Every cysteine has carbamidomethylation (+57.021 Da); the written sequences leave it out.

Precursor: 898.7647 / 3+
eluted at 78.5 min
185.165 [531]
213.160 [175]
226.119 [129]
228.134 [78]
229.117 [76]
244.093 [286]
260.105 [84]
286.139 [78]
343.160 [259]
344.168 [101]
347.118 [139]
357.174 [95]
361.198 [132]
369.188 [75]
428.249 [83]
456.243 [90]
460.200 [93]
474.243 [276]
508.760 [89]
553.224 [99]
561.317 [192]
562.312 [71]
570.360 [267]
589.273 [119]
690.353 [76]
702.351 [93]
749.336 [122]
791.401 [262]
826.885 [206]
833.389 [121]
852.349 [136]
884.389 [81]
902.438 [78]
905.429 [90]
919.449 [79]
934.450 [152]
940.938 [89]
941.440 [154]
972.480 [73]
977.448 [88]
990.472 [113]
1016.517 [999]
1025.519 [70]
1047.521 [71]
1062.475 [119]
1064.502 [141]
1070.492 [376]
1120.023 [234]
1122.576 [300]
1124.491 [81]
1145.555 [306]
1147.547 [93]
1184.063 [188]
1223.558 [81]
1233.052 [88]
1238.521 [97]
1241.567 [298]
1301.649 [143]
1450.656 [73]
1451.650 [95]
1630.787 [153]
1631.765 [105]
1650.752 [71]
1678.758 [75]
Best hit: VLDGAVCVLDSNQGVEPQTETVWR and a sodium ion in place of a proton (+21.982 Da), position not fixed by the fragments
Conf.: 0.90
Not ruled out: nothing close
Annotated peaks: a2 (185.165) | b2 (213.160) | int(PQ) (226.119) | int(GAV) (228.134) | int(LD) (229.117) | int(DGA) (244.093) | int(VC) (260.105) | int(LDG) (286.139) | int(DGAV) (343.160) | y2-NH3 (344.168) | int(LDGA) (357.174) | y2 (361.198) | a5 (428.249) | b5 (456.243) | int(QTET) (460.200) | y8(2+) (508.760) | y4 (561.317) | y5 (690.353) | y6 (791.401) | y15(2+) (884.389) | y7-NH3 (902.438) | y7 (919.449) | y16(2+) (940.938) | y16(2+) isotope (941.440) | y17(2+) (990.472) | y8 (1016.517) | b10 (1064.502) | y18(2+) (1070.492) | y19(2+) (1120.023) | y9 (1145.555) | y21(2+) (1184.063) | y22-NH3(2+) (1233.052) | y22(2+) (1241.567) | y11 (1301.649) | b14 (1450.656) | b14 isotope (1451.650) | y14 (1630.787) | b16 (1678.758)

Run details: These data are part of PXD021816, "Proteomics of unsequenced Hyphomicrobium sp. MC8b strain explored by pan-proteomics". Sampled organism(s): Hyphomicrobium sp. MC8b. The digestion used trypsin. Recorded on Q Exactive HF.